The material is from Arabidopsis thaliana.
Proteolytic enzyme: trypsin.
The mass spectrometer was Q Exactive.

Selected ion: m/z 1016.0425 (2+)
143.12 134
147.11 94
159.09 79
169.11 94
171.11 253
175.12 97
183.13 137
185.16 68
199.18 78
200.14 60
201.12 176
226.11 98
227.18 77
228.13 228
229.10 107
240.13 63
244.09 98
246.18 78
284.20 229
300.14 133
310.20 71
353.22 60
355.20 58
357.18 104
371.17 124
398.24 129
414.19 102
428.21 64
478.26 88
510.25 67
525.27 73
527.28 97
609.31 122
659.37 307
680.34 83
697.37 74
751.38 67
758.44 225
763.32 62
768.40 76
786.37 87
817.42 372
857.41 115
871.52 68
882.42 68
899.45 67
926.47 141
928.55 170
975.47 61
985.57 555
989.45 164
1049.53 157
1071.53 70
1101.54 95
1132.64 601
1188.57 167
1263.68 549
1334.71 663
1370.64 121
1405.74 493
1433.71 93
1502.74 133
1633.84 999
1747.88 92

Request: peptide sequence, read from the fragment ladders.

The precursor ion (m/z 1016.0425, charge 2+) has a neutral mass of 2030.070 Da.

y fragments, read from the C-terminus, starting with one water and one proton (19.018):
y1 147.11: +128.09 = K
y2 246.18: +99.07 = V
y ion 659.37: +413.19 = unidentified residues
y ion 758.44: +99.07 = V
y ion 871.52: +113.08 = L/I
y ion 928.55: +57.03 = G
y ion 985.57: +57.02 = G
y ion 1132.64: +147.07 = F
y ion 1263.68: +131.04 = M
y ion 1334.71: +71.03 = A
y ion 1405.74: +71.03 = A
y ion 1633.84: +228.10 = possibly D + L/I, or E + V, or M + P, or N + N (order not shown)
y ion 1747.88: +114.04 = N
Remaining mass between the last y ion and MH+: 283.20 = unidentified residues

b ions in order from the N-terminus, measured from a proton (1.007):
b2 171.11: +170.10 = possibly A + V, or G + L/I (order not shown)
b3 284.20: +113.09 = L/I
b4 398.24: +114.04 = N
b ion 697.37: +299.13 = unidentified residues
b ion 768.40: +71.03 = A
b ion 899.45: +131.05 = M

These steps get as far as <gap 170.10>LN<gap 228.10>AAMFGGLV<gap 413.19>VK, leaving the gaps open. Each L may be isoleucine.

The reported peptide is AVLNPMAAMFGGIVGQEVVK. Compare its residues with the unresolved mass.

- AV: calculated 170.106, observed 170.10
- PM: calculated 228.093, observed 228.10
- GQEV: calculated 413.191, observed 413.19
Total: 2030.069 Da calculated, 2030.070 Da from the precursor.

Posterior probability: 0.99
Labelled peaks:
143.12 → a2
147.11 → y1
171.11 → b2
200.14 → int. LN-CO
228.13 → int. LN
246.18 → y2
284.20 → b3
300.14 → int. PMA
357.18 → int. QEV
371.17 → int. PMAA
398.24 → b4
478.26 → b5-NH3
609.31 → b6-NH3
659.37 → y6
680.34 → b7-NH3
697.37 → b7
751.38 → b8-NH3
758.44 → y7
768.40 → b8
817.42 → y16++
871.52 → y8
882.42 → b9-NH3
899.45 → b9
928.55 → y9
985.57 → y10
1132.64 → y11
1263.68 → y12
1334.71 → y13
1405.74 → y14
1633.84 → y16
1747.88 → y17